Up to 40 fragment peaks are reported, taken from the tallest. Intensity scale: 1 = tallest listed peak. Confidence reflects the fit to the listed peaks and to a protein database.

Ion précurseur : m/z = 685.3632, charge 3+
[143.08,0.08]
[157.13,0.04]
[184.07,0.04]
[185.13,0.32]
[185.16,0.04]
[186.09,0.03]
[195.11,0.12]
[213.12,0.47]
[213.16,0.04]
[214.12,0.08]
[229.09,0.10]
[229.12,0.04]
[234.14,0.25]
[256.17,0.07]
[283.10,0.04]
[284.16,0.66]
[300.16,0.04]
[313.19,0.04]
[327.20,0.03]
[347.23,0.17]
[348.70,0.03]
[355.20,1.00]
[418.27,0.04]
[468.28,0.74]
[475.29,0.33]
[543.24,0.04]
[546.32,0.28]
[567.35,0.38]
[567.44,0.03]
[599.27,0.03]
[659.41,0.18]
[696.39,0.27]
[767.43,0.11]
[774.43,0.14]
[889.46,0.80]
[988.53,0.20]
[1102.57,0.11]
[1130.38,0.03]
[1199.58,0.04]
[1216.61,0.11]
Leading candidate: [Acetyl]-VAAALVEAANNVDDLAGALSK
Confidence: highly likely
Also possible: none
PTMs: acetylation on the N-terminus
Chemical formula: C88H148N24O32
Calculated mass: 2053.0691 Da
Precursor mass error: -0.7 ppm
Bond coverage: 18 of 20
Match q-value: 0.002
Precursor neutral mass: 2053.068 Da
Order not shown by the fragments: V1-A2, S20-K21
Matched peaks: b4 at 355.20, y9 at 889.46, b5 at 468.28, b3 at 284.16, b2 at 213.12, b6 at 567.35, y5 at 475.29, a2 at 185.13, y6 at 546.32, b7 at 696.39, y2 at 234.14, y10 at 988.53, y7 at 659.41, y3 at 347.23, y8 at 774.43, b2-H2O at 195.11, b8 at 767.43, y12 at 1216.61, y11 at 1102.57, int NN at 229.09, int AA at 143.08, int NV at 214.12, a3 at 256.17, int LAGA at 313.19, int VEA at 300.16, int LV-CO at 185.16, y4 at 418.27, y12-NH3 at 1199.58, int VE at 229.12, int LV at 213.16, int AN at 186.09, a4 at 327.20

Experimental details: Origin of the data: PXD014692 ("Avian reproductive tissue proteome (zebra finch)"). The sample is from Taeniopygia guttata. Conditions of this sample: run type: fraction series; extract: RIPA buffer protein extract, SDS-PAGE in-gel tryptic digest. The proteins were cleaved with trypsin. For these measurements the instrument was Q Exactive and fragmentation was done by HCD.